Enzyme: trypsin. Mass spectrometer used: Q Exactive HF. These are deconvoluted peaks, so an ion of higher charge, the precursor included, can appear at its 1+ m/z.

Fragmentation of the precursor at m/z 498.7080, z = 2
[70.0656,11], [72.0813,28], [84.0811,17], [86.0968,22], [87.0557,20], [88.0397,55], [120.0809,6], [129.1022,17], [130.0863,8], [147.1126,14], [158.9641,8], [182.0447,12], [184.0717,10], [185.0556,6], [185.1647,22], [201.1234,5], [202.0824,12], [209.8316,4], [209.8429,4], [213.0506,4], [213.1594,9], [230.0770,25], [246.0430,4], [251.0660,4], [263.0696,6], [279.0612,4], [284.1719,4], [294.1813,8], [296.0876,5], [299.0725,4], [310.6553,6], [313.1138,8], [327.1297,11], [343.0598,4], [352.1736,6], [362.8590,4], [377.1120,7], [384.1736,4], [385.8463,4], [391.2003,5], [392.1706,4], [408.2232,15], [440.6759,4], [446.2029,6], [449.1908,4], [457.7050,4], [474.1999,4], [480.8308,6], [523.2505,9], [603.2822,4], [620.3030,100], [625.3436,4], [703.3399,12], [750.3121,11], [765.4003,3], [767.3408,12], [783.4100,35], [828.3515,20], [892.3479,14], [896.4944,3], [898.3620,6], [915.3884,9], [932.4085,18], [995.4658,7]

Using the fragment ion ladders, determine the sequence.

Precursor m/z = 498.7080, charge = 2+, neutral mass = 995.401 Da.

Here is the y series, read from the C-terminus and starting from water plus a proton (19.018):
y1 147.1126: +128.0948 = K
y2 294.1813: +147.0687 = F
y3 408.2232: +114.0419 = N
y4 523.2505: +115.0273 = D
y5 620.3030: +97.0525 = P
y6 767.3408: +147.0378 = M(+15.99)
Last y ion to MH+: 229.07 = possibly D + N

b ladder, read from the N-terminal end, beginning with a proton (1.007):
b2 230.0770: +229.0697 = possibly D + N
b3 377.1120: +147.0350 = M(+15.99)

Result: {229.0697}M(ox)PDNFK, incomplete where a mass is shown.

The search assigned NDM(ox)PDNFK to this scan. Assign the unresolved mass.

ND accounts for the 229.0697 gap (calc. 229.070).
The whole peptide comes to 995.402 Da, against 995.401 measured.

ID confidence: 0.99
Peak identities: Imm-P 70.0656, Imm-K-NH3 84.0811, a1 87.0557, Imm-D 88.0397, Imm-F 120.0809, y1-H2O 129.1022, y1-NH3 130.0863, y1 147.1126, a2 202.0824, b2-NH3 213.0506, b2 230.0770, y2 294.1813, y5++ 310.6553, b3-CH4SO 313.1138, internal PDN 327.1297, y6-CH4SO++ 352.1736, b3 377.1120, y6++ 384.1736, y3-NH3 391.2003, y3 408.2232, internal PDNF 474.1999, y4 523.2505, y5-NH3 603.2822, y5 620.3030, y6-CH4SO 703.3399, y6-NH3 750.3121, y6 767.3408